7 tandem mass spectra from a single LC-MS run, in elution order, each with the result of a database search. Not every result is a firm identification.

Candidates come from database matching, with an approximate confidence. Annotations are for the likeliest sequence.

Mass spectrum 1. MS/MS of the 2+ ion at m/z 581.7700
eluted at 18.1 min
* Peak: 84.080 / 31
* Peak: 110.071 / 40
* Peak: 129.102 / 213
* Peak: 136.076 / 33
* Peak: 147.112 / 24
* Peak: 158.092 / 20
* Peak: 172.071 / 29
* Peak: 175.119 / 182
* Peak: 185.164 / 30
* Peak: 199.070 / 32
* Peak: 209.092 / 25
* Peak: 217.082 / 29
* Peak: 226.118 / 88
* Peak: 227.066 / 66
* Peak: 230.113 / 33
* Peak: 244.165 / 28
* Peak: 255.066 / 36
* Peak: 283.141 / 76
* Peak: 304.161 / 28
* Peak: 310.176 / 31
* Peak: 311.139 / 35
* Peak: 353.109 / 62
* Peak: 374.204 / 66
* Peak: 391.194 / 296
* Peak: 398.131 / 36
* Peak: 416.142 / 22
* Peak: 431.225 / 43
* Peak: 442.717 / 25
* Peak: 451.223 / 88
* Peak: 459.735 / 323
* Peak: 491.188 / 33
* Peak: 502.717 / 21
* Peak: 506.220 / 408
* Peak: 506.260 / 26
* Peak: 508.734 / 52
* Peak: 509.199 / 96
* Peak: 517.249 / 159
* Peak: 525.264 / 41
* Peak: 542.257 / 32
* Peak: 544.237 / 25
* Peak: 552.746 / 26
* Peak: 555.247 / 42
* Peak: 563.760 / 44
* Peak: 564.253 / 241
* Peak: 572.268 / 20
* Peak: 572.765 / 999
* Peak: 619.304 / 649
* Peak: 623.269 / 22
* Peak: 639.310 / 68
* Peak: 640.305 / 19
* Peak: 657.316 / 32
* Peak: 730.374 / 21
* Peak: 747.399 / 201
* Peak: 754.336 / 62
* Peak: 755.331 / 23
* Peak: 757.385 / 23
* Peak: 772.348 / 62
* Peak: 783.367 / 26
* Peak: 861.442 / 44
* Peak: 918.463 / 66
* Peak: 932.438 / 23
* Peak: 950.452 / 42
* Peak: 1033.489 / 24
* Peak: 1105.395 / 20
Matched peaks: imm(K-NH3) (84.080); y1-NH3 (158.092); internal GN (172.071); y1 (175.119); a2 (217.082); b2-H2O (227.066); y2 (304.161); y6++ (374.204); y3 (391.194); b4-H2O (398.131); b4 (416.142); y7++ (431.225); y8-NH3++ (451.223); y8++ (459.735); y4 (506.220); y9-NH3++ (508.734); y9++ (517.249); b5 (544.237); prec-H2O++ (572.765); y5 (619.304); b6-H2O (639.310); b6 (657.316); y6-NH3 (730.374); y6 (747.399); b7-H2O (754.336); b7 (772.348); y7 (861.442); y8 (918.463); y9 (1033.489)
Rank 1: EN(deam)GNKLDSER
Assignment confidence: very high
Chemical formula: C45H75N15O21
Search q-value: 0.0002

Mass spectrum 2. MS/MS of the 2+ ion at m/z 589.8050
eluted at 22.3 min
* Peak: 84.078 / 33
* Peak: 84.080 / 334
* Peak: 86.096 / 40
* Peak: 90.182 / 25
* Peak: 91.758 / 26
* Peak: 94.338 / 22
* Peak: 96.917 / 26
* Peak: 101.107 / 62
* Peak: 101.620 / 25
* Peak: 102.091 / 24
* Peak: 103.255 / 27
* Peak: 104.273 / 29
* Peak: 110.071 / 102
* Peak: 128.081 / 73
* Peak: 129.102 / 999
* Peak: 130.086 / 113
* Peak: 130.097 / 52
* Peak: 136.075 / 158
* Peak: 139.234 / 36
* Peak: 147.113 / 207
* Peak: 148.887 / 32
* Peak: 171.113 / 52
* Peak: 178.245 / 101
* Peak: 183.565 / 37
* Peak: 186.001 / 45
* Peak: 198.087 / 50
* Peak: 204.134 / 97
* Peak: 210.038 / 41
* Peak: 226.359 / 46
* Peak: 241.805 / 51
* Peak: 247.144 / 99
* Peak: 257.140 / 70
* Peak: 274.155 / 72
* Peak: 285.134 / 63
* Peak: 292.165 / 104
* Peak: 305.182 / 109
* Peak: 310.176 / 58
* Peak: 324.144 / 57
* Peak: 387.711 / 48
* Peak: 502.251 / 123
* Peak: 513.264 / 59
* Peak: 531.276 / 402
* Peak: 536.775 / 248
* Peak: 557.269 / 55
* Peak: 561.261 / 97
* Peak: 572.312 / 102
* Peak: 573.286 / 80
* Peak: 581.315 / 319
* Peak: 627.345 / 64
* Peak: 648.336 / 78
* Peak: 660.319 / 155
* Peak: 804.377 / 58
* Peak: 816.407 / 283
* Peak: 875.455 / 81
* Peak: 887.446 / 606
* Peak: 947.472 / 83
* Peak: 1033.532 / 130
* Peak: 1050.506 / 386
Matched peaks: none
Rank 1: no reliable match

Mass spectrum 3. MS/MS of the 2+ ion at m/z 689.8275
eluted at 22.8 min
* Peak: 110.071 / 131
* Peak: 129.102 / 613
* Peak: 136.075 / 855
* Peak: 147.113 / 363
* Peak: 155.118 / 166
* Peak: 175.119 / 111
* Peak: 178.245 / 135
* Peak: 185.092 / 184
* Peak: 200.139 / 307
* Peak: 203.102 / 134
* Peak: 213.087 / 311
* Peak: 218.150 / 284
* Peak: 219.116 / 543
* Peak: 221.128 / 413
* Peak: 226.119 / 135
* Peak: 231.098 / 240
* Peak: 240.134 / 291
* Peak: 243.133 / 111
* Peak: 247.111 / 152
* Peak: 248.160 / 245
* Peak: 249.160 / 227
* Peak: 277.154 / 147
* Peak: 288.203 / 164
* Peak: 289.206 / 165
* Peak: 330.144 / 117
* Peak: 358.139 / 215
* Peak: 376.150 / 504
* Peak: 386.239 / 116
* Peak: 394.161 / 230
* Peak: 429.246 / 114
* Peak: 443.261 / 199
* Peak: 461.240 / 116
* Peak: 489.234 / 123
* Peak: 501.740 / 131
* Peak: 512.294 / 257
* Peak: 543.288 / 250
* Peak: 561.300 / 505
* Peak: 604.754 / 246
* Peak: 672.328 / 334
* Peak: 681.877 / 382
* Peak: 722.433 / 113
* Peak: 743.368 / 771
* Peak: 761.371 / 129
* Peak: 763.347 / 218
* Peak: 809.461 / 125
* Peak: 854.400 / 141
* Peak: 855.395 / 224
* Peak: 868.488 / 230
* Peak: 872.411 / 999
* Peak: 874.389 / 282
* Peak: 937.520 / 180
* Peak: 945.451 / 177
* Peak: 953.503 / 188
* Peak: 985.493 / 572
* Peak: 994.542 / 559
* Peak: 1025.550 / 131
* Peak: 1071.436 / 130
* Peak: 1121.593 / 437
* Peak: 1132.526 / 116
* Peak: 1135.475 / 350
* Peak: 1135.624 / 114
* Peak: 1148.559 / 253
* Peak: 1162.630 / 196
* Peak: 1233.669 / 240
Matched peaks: none
Rank 1: unidentified

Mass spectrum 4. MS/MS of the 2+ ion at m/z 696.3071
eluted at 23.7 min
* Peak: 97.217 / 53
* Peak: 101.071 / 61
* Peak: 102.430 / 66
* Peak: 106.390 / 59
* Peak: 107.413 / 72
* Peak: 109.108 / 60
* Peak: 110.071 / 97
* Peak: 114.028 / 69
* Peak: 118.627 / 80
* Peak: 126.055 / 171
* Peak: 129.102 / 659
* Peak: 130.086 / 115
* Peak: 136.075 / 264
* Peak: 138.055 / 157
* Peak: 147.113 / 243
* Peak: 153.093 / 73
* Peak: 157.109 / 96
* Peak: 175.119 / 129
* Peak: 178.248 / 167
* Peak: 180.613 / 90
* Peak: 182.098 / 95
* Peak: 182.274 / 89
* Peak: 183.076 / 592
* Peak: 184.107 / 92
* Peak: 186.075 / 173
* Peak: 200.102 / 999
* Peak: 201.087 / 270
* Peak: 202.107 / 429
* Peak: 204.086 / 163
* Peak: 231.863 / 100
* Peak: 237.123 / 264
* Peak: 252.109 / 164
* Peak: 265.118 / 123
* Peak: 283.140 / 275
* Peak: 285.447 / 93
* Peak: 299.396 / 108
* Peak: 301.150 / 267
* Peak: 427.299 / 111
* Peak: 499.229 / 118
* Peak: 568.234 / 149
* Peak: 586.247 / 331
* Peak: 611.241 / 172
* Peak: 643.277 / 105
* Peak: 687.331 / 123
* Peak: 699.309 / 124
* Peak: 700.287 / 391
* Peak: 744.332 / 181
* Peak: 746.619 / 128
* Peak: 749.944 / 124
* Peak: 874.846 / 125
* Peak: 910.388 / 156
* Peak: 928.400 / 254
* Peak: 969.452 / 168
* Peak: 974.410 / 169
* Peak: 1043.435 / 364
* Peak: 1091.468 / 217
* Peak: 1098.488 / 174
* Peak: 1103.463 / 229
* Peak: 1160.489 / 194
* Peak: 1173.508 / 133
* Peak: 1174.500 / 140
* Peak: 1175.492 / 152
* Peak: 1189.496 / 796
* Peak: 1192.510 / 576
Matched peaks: imm(Q) (101.071); imm(H) (110.071); imm(Y) (136.075); b2-NH3 (183.076); b2 (200.102); y2-H2O (201.087); internal TY-CO (237.123); internal NH (252.109); internal TY (265.118); b3-H2O (283.140); b3 (301.150); y5-H2O (568.234); y5 (586.247); y6 (700.287); y8-H2O (910.388); y8 (928.400); y9 (1091.468); b10 (1173.508); y10-H2O (1174.500); y10-NH3 (1175.492); y10 (1192.510)
Rank 1: AQTYEVNHTEEA
Assignment confidence: very high
Chemical formula: C58H86N16O24
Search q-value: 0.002
Cleavage: one end was not made by the enzyme

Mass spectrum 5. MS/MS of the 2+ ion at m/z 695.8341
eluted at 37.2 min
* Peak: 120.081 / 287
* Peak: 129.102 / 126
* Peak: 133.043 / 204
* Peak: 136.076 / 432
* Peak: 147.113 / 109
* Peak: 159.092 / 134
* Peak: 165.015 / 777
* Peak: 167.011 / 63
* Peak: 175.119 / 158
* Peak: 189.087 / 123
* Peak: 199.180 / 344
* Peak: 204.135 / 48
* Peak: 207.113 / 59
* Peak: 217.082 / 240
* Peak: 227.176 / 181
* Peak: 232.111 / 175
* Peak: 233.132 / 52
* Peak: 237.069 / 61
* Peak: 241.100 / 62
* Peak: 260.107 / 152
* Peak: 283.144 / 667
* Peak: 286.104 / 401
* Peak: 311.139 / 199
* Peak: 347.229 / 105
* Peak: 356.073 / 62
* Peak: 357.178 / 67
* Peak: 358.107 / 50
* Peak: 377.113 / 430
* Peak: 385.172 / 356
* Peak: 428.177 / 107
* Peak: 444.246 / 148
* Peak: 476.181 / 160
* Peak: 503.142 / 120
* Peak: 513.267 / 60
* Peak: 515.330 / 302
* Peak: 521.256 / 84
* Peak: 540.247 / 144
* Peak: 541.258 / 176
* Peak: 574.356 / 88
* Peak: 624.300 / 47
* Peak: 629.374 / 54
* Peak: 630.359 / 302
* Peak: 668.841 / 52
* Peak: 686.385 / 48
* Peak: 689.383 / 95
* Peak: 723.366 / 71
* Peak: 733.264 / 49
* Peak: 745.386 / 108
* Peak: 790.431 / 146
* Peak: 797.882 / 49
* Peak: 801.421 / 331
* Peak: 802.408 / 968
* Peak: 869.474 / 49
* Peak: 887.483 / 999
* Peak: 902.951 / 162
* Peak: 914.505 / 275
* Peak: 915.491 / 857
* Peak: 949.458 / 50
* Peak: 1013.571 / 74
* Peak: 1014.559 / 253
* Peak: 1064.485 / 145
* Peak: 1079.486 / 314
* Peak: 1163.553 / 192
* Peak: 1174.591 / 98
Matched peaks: imm(C(cam)) (133.043); y1 (175.119); a2 (189.087); b2 (217.082); b3 (377.113); b4 (476.181); y4 (515.330); y5 (630.359); y6 (745.386); y7 (802.408); y8 (915.491); y9 (1014.559); y10 (1174.591)
Rank 1: SEC(cam)VIGDN(deam)NIIR
Assignment confidence: high
Chemical formula: C56H95N17O22S
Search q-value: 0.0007

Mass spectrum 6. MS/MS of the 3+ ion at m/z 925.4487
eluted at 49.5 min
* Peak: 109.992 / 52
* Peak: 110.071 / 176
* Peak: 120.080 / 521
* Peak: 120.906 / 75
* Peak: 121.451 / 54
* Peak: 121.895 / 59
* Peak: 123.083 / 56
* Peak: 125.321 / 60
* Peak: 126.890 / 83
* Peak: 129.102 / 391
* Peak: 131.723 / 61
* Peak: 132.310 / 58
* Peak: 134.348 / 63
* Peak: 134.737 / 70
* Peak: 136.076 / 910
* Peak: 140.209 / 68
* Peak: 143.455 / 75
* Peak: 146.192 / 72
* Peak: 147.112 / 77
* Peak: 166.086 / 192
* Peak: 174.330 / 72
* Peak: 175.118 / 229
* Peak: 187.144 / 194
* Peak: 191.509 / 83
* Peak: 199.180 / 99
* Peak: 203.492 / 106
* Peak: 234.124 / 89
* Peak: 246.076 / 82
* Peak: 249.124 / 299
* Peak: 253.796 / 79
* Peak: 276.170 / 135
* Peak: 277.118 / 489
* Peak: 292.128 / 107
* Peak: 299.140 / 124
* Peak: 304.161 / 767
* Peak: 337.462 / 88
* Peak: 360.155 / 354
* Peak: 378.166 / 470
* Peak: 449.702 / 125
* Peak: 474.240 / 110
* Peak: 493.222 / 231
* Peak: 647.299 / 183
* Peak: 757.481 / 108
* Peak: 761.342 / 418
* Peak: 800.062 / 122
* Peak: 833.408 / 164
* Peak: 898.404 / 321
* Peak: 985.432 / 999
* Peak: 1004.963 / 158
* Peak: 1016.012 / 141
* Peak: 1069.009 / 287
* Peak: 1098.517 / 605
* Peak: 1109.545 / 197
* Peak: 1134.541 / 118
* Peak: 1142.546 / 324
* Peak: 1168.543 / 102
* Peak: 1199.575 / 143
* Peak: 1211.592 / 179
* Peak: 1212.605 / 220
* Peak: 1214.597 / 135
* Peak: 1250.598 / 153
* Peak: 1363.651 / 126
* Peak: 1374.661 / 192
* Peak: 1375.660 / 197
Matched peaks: imm(H) (110.071); imm(F) (120.080); imm(Y) (136.076); y1 (175.118); a2 (249.124); internal FK (276.170); b2 (277.118); internal YQ (292.128); y2 (304.161); b3-H2O (360.155); b3 (378.166); y7++ (449.702); y8++ (493.222); y5 (647.299); y6 (761.342); y20+++ (833.408); y7 (898.404); y8 (985.432); y16++ (1004.963); y17++ (1069.009); y9 (1098.517); b9 (1109.545); y18++ (1142.546); y10 (1211.592); y10 M+1 (1212.605); y11 (1374.661); y11 M+1 (1375.660)
Rank 1: FETIFKDDLYQYLLSHNEVDER
Assignment confidence: very high
Chemical formula: C126H184N30O41
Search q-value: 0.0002
Cleavage: one end was not made by the enzyme

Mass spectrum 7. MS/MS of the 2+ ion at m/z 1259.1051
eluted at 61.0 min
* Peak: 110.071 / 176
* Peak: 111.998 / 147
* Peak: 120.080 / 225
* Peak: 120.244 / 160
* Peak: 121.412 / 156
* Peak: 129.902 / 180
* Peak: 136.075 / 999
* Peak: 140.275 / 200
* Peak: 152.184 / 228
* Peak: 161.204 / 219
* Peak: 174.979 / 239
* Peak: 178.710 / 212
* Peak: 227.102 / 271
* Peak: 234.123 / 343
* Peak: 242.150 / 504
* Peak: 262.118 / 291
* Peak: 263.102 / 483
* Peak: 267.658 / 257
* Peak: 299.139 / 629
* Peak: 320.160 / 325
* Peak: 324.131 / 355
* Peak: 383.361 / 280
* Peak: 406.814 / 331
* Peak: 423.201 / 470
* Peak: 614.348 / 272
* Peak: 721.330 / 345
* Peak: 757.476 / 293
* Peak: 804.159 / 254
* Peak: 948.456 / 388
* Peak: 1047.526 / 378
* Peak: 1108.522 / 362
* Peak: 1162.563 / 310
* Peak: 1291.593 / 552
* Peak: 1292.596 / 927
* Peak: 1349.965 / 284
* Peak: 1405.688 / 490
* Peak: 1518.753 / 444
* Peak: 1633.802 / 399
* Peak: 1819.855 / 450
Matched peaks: none
Rank 1: no reliable match

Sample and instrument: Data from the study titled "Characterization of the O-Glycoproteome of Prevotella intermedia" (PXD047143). This sample is of Prevotella intermedia ATCC 25611 = DSM 20706 origin. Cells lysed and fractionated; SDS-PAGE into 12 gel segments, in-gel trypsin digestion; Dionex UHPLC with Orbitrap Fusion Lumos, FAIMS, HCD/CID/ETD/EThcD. Sample conditions: strain: ATCC 25611. The enzyme used for digestion was trypsin. Mass spectrometer used: Orbitrap Fusion Lumos.